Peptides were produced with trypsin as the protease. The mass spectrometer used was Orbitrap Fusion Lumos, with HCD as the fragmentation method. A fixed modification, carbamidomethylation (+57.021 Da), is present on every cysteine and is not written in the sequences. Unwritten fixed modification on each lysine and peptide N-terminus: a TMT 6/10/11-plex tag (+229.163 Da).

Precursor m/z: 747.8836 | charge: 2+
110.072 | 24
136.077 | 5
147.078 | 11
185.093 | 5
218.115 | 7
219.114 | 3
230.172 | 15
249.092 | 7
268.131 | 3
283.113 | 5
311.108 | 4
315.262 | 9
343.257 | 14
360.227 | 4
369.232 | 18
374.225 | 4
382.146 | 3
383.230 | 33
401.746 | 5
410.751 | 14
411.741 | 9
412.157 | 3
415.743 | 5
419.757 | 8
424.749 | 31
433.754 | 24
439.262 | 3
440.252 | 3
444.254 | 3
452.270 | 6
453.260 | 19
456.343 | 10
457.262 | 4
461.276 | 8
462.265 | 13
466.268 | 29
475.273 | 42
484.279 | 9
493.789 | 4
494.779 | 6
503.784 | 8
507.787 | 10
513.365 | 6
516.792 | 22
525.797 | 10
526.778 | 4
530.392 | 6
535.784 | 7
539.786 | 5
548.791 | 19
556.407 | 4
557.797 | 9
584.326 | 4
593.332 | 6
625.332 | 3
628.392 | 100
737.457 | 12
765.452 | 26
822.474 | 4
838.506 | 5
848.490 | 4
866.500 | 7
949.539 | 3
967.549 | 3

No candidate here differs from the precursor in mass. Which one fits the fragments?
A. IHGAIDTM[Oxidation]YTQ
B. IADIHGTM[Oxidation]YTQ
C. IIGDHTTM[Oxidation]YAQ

(C)
The number of matched b and y ions is 2 for A, 2 for B and 13 for C.

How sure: very strong, 99%
Annotated peaks: 110.072: imm. H, 136.077: imm. Y, 147.078: y1, 218.115: y2, 230.172: cleaved tag, 249.092: internal TM[Oxidation], 283.113: internal M[Oxidation]Y-CO, 311.108: internal M[Oxidation]Y, 315.262: a1, 343.257: b1, 374.225: b5-H2O++, 382.146: internal M[Oxidation]YA, 383.230: b5++, 412.157: internal TM[Oxidation]Y, 424.749: b6-H2O++, 433.754: b6++, 456.343: b2, 475.273: b7-H2O++, 484.279: b7++, 513.365: b3, 548.791: b8-H2O++, 557.797: b8++, 628.392: b4, 737.457: a5, 765.452: b5, 838.506: a6, 848.490: b6-H2O, 866.500: b6, 949.539: b7-H2O, 967.549: b7